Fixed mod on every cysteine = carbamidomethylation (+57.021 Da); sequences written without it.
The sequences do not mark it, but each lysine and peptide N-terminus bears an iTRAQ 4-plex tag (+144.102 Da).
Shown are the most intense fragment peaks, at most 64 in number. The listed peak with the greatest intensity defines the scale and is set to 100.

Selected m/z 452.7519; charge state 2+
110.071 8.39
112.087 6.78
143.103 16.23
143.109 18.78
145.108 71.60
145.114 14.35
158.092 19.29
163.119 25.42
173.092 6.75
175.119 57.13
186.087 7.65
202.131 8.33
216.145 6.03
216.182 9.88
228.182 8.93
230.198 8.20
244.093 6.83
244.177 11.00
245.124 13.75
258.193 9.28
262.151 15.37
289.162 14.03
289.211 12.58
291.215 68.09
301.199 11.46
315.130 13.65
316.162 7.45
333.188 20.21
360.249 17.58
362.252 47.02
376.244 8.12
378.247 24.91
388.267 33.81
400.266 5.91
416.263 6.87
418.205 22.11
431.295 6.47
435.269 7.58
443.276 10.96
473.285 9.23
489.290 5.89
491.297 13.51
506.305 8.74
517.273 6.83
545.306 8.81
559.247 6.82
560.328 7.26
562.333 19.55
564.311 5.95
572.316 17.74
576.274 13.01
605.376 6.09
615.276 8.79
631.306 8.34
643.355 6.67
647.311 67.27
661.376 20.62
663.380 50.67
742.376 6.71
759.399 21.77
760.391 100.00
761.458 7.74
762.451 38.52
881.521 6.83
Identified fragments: 175.12 is y1, 262.15 is y2, 333.19 is y3, 576.27 is y5, 647.31 is y6, 258.19 is b1, 443.28 is b3, 572.32 is b4, 643.36 is b5, 158.09 is y1-NH3, 245.12 is y2-NH3, 316.16 is y3-NH3, 559.25 is y5-NH3, 230.20 is a1, 315.13 is int. ANE, 112.09 is immonium R-NH3, 145.11 is tag ion
Best hit: IANEASR
Estimated probability: 99%
Mass error: -0.4 ppm; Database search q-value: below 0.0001; Species: Mus musculus; Order not shown by the fragments: none

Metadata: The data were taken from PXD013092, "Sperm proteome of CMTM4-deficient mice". The biological source of the sample is Mus musculus. Sample conditions: material: sperm; itraq mix: Cmtm4 knockout and wild type. The protease used was trypsin. The instrument was Q Exactive.